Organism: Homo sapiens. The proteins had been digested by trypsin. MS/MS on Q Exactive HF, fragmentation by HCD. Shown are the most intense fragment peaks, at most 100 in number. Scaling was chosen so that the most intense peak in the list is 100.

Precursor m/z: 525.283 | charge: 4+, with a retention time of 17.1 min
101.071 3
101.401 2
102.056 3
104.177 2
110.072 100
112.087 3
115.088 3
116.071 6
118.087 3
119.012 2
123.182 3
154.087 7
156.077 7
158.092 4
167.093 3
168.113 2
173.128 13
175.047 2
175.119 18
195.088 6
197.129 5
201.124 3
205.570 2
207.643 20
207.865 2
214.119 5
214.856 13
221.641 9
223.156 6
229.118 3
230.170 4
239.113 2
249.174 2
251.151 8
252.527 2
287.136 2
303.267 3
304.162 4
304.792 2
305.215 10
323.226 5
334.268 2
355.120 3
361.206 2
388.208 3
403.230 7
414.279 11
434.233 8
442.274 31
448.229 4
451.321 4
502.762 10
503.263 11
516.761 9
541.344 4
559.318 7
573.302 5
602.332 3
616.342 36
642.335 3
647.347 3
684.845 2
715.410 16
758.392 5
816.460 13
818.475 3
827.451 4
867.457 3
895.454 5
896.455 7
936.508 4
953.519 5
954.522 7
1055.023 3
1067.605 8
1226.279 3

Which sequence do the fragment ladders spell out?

Charge 4+ and m/z 525.283 put the neutral mass of the precursor at 2097.103 Da.

y ions: C-terminus first, starting mass water plus a proton (19.018):
y1 175.119: +156.101 = R
y2 304.162: +129.043 = E
y3 403.230: +99.068 = V
y(n) 559.318: +156.088 = possibly R, or G + V (order not shown)
y(n) 616.342: +57.024 = G
y(n) 715.410: +99.068 = V
y(n) 816.460: +101.050 = T
y(n) 953.519: +137.059 = H
Remaining mass between the last y ion and MH+: 1144.59 = a stretch of undetermined residues

b ladder (N-terminus first), start = proton (1.007):
b1 442.274: +441.267 = H with the terminal +304.21
b2 541.344: +99.070 = V
b4 758.392: +217.048 = possibly C(+57.02) + G (order not shown)
b5 895.454: +137.062 = H

From b 895.454, y 953.519 and the neutral mass: 250.14 = possibly H + L/I (order not shown)

What the steps support is [+304.2071]-HV[gap 217.048]H[gap 250.14]HTVG[gap 156.088]VER; they leave the rest open.

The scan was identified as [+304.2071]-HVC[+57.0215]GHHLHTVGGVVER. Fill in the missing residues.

C[+57.0215]G accounts for the 217.048 gap (calc. 217.052).
HL accounts for the 250.14 gap (calc. 250.143).
GV accounts for the 156.088 gap (calc. 156.090).
Peptide mass: 2097.098 Da (calculated).

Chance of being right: 0.99
Peak labels:
Imm-E	102.056
Imm-H	110.072
Imm-R-NH3	112.087
y1-NH3	158.092
internal-GH-CO	167.093
internal-TV-CO	173.128
y1	175.119
internal-GH	195.088
internal-TV	201.124
internal-VGG	214.119
b1 2+	221.641
internal-HL-CO	223.156
internal-VE	229.118
internal-HT	239.113
internal-HL	251.151
y2-NH3	287.136
y2	304.162
cleaved tag	305.215
internal-C[+57.0215]GH	355.120
internal-HHL	388.208
y3	403.230
a1	414.279
b1	442.274
b5 2+	448.229
b6 2+	516.761
b2	541.344
y5	559.318
b7 2+	573.302
y11 2+	602.332
y6	616.342
y7	715.410
b4	758.392
y8	816.460
a5	867.457
b5	895.454
y9	953.519